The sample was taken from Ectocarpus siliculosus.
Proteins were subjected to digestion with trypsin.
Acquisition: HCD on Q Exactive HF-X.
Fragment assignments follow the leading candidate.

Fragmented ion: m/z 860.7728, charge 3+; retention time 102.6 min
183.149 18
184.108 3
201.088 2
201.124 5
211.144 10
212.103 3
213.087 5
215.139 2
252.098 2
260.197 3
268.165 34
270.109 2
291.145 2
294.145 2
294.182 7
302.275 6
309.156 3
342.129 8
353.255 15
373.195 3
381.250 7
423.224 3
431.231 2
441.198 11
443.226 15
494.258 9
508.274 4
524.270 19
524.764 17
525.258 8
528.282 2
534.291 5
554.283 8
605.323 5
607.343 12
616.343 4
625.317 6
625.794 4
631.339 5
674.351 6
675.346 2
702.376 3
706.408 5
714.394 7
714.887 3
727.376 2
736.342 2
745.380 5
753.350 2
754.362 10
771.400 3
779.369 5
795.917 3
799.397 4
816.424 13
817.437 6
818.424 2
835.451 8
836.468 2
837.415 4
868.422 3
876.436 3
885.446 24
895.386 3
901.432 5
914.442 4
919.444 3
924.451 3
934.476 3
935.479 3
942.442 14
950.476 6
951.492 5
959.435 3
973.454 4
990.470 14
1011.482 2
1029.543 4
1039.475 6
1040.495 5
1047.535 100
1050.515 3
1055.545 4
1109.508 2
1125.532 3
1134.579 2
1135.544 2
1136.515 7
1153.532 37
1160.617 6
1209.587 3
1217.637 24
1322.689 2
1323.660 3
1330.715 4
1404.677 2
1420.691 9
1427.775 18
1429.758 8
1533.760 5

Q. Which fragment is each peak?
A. 183.149 PL-CO internal, 184.108 a2, 201.088 EA internal, 211.144 PL internal, 212.103 b2, 213.087 PD internal, 268.165 PLG internal, 291.145 b3-H2O, 294.182 y2, 309.156 b3, 342.129 PDE internal, 381.250 PLGI internal, 423.224 y3, 431.231 YPLG internal, 441.198 PDEV internal, 494.258 y4, 508.274 PPLEA internal, 524.270 y9++, 534.291 PPPLE internal, 554.283 PDEVL internal, 607.343 y5, 616.343 b6, 625.317 PDEVLA internal, 631.339 PPPPLE internal, 706.408 y6, 714.394 y13++, 727.376 b7-H2O, 745.380 b7, 795.917 y14++, 799.397 b8-NH3, 816.424 b8, 817.437 y7-H2O, 818.424 y7-NH3, 835.451 y7, 950.476 y8, 973.454 b9-NH3, 990.470 b9, 1047.535 y9, 1125.532 a10, 1136.515 b10-NH3, 1153.532 b10, 1160.617 y10, 1217.637 y11, 1330.715 y12, 1420.691 b13, 1427.775 y13, 1533.760 b14

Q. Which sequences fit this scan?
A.
1) NPPPPLEAC[Propionamide]YPLGIPDEVLAEFK (prob. 90%)

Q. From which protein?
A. NADH dehydrogenase [ubiquinone] 1 beta subcomplex subunit 9 (Esi_0148_0062, D8LFF1), residues 108 to 130.

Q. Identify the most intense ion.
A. The peak at m/z 1047.535 belongs to y9, i.e. the last 9 residues (PDEVLAEFK), charge 1+.

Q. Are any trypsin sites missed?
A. No missed sites.